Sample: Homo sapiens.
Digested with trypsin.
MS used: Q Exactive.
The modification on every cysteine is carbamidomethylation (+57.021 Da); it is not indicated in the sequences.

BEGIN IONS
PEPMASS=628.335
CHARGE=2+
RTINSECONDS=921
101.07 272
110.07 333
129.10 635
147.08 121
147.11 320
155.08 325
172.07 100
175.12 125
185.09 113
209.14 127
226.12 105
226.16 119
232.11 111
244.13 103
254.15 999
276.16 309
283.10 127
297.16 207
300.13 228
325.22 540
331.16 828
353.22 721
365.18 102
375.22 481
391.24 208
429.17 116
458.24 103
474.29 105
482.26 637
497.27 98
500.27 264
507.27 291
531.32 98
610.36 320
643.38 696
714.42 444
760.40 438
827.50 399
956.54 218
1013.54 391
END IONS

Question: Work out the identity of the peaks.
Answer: y1 147.11, y6 643.38, y7 714.42, y8 827.50, y9 956.54, b2 172.07, b3 300.13, b4 429.17, y1-H2O 129.10, b3-NH3 283.10, int(PAQ) 297.16, int(IAPA) 353.22, imm. Q 101.07

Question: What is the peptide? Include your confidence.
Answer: NGQEIAPAQISK
Confidence: secure, 99%
Not ruled out: none in contention

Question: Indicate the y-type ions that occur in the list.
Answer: y1, y6, y7, y8 and y9.